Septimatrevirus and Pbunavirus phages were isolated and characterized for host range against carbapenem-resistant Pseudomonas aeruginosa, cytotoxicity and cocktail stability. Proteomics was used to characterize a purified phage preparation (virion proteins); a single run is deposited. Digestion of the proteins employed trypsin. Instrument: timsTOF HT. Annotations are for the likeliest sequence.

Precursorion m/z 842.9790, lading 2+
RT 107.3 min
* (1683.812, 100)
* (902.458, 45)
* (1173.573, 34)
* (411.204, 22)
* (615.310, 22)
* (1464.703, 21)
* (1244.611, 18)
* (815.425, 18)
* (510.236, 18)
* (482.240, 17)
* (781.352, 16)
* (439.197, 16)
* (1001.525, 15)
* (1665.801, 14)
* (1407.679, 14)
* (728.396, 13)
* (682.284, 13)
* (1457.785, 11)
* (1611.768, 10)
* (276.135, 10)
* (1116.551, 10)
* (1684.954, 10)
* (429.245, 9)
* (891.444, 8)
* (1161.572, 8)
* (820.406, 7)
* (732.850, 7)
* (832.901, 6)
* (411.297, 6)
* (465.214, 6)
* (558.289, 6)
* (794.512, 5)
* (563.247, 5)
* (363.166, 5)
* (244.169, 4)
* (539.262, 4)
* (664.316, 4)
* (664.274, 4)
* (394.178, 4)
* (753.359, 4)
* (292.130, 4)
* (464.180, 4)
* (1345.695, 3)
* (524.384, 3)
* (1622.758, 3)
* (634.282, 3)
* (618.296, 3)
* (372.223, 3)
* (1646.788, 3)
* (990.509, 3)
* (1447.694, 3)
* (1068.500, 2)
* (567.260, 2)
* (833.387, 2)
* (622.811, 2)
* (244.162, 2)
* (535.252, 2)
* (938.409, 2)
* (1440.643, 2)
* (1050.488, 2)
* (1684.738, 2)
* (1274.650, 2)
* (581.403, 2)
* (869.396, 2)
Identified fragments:
m/z 664.316: y6
m/z 820.406: y8
m/z 891.444: y9
m/z 990.509: y10
m/z 1161.572: y12
m/z 1274.650: y13
m/z 1345.695: y14
m/z 411.297: b4
m/z 524.384: b5
m/z 581.403: b6
m/z 794.512: b8
m/z 1684.954: precursor
Shortlist: {"ILLALGNVAGVSSVEDK": "90%"}
Molecular formula: C74H129N19O25
Share of listed intensity explained: 10%
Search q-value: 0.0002
Measured neutral mass: 1683.943 Da
Stretches of unproven order: G10-V11, S12-K17